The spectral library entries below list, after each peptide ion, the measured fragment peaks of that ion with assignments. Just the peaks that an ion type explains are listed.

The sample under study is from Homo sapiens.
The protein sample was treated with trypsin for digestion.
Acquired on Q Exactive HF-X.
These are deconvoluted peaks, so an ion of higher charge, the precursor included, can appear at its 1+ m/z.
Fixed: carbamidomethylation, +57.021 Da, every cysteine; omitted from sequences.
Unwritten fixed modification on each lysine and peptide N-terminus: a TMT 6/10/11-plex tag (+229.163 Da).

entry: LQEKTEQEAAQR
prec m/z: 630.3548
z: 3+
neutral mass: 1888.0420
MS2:
101.071 | 1% (imm Q)
158.092 | 2% (y1-NH3)
175.119 | 11% (y1)
230.170 | 19% (intact tag)
286.151 | 2% (y2-NH3)
315.259 | 2% (a1)
343.254 | 4% (b1)
445.252 | 5% (y4)
471.315 | 2% (b2)
600.356 | 3% (b3)
702.353 | 3% (y6)
932.439 | 3% (y8)
957.614 | 3% (b4)
1058.658 | 2% (b5)
1187.705 | 7% (b6)
1289.701 | 4% (y9)
1315.764 | 6% (b7)
1416.813 | 2% (a8)
1418.746 | 2% (y10)
1444.806 | 13% (b8)
1515.843 | 8% (b9)
1546.803 | 4% (y11)
1586.880 | 6% (b10)
1889.051 | 100% (parent)
Confidence in the match: confident, 99%

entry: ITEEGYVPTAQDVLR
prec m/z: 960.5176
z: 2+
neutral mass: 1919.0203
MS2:
112.087 | 3% (imm R-NH3)
136.076 | 7% (imm Y)
158.092 | 5% (y1-NH3)
175.119 | 49% (y1)
181.097 | 3% (int PT-H2O)
199.108 | 7% (int PT)
230.170 | 100% (intact tag)
244.093 | 3% (int QD)
271.177 | 7% (y2-NH3)
288.203 | 9% (y2)
315.130 | 5% (int AQD)
315.259 | 39% (a1)
343.162 | 3% (int QDV)
343.254 | 45% (b1)
387.271 | 66% (y3)
398.204 | 10% (int PTAQ)
444.302 | 16% (b2)
502.299 | 5% (y4)
513.230 | 17% (int PTAQD)
545.351 | 6% (a3)
573.346 | 25% (b3)
612.298 | 7% (int PTAQDV)
674.393 | 7% (a4)
701.394 | 3% (y6)
702.388 | 23% (b4)
759.411 | 24% (b5)
882.472 | 6% (y8-NH3)
894.477 | 23% (a6)
899.495 | 47% (y8)
922.473 | 68% (b6)
993.547 | 8% (a7)
998.563 | 12% (y9)
1021.542 | 62% (b7)
1161.629 | 7% (y10)
1218.646 | 39% (y11)
1347.692 | 24% (y12)
1476.729 | 11% (y13)
1533.759 | 13% (b12)
1577.780 | 51% (y14)
Confidence in the match: confident, 99%